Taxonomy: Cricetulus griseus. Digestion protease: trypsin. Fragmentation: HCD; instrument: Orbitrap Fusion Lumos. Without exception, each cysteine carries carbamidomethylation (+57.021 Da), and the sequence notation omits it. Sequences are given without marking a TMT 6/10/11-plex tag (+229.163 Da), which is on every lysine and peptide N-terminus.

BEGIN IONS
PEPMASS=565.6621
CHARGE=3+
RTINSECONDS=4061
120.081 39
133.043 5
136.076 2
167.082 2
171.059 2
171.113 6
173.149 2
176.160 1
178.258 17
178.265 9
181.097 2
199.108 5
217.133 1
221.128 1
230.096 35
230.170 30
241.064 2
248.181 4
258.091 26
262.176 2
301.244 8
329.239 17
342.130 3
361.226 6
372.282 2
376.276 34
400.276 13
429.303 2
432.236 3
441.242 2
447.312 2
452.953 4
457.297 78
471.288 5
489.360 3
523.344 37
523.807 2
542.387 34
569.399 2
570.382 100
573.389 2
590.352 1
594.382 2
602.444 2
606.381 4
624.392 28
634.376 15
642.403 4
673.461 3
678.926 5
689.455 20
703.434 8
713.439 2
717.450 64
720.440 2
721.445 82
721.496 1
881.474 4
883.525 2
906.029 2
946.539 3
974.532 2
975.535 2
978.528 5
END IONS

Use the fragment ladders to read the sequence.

The 3+ precursor ion, m/z 565.6621, has neutral mass 1693.964 Da.

y series (read from the C-terminus; start 19.018, water plus a proton):
y1 376.276: +357.258 = K(+229.16)
y2 523.344: +147.068 = F
y3 624.392: +101.048 = T
y4 721.445: +97.053 = P
y5 881.474: +160.029 = C(+57.02)
y6 978.528: +97.054 = P
Interval from the last y ion to the full peptide (MH+): 716.44 = residues left unassigned

With a proton (1.007) as the starting point, the b ladder from the N-terminus reads:
b1 329.239: +328.232 = V with the terminal +229.16
b2 400.276: +71.037 = A
b3 457.297: +57.021 = G
b4 570.382: +113.085 = L/I
b5 717.450: +147.068 = F
b7 974.532: +257.082 = a gap that may be C(+57.02) + P, or E + Q (this step gives no order)

The peptide assignment is VAGIFPCPTFK, for which the calculated mass is 1693.963 Da. The ladders do not distinguish L from I.

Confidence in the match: firm
Peaks accounted for:
* 120.081 = F immonium
* 133.043 = C(cam) immonium
* 171.113 = GI internal
* 181.097 = PT-H2O internal
* 199.108 = PT internal
* 230.096 = PC-CO internal
* 230.170 = cleaved tag
* 258.091 = PC internal
* 262.176 = y2++
* 301.244 = a1
* 329.239 = b1
* 361.226 = y4++
* 372.282 = a2
* 376.276 = y1
* 400.276 = b2
* 429.303 = a3
* 432.236 = y5-H2O++
* 441.242 = y5++
* 457.297 = b3
* 523.344 = y2
* 542.387 = a4
* 570.382 = b4
* 606.381 = y3-H2O
* 624.392 = y3
* 689.455 = a5
* 703.434 = y4-H2O
* 717.450 = b5
* 721.445 = y4
* 881.474 = y5
* 946.539 = a7
* 974.532 = b7
* 975.535 = b7 13C
* 978.528 = y6